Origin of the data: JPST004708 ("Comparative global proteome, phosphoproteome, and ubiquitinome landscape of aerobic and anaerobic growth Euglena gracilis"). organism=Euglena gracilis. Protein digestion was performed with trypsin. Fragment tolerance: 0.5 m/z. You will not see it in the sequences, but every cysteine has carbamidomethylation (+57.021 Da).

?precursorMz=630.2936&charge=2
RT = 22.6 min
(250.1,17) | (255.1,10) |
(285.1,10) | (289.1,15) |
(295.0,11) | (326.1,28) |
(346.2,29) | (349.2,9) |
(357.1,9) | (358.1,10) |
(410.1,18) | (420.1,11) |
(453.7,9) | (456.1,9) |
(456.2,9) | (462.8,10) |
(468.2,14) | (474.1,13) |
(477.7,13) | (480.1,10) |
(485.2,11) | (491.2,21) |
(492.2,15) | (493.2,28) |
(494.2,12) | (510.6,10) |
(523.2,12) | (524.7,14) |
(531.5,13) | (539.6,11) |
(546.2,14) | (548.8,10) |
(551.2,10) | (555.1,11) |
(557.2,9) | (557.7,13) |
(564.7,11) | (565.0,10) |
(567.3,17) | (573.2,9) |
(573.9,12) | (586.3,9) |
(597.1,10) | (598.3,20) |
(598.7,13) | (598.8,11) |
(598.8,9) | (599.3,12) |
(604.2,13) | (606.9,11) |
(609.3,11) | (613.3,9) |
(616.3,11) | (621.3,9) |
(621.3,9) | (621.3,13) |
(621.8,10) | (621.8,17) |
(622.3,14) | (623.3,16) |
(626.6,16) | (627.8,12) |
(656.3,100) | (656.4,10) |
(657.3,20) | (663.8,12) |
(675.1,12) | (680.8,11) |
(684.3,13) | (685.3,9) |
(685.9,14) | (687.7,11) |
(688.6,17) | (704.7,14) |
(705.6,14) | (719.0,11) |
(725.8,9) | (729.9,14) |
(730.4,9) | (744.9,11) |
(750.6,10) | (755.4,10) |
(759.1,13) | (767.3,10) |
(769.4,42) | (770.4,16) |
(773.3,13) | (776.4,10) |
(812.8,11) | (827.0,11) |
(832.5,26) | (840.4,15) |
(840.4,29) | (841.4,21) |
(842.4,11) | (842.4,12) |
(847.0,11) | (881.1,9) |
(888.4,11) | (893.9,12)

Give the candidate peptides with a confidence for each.
TGNM(+15.99)ALYFGNR
Probability correct: 99%
Next best: none close

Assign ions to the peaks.
255.1  b3-H2O+
289.1  y2+
346.2  y3+
420.1  b4+
474.1  b5-NH3+
491.2  b5+
493.2  y4+
494.2  y4+ iso1
586.3  b6-H2O+
604.2  b6+
621.3  p-H2O++
656.3  y5+
767.3  b7+
769.4  y6+
770.4  y6+ iso1
840.4  y7+

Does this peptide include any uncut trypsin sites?
No.

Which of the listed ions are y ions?
y2, y3, y4, y5, y6 and y7.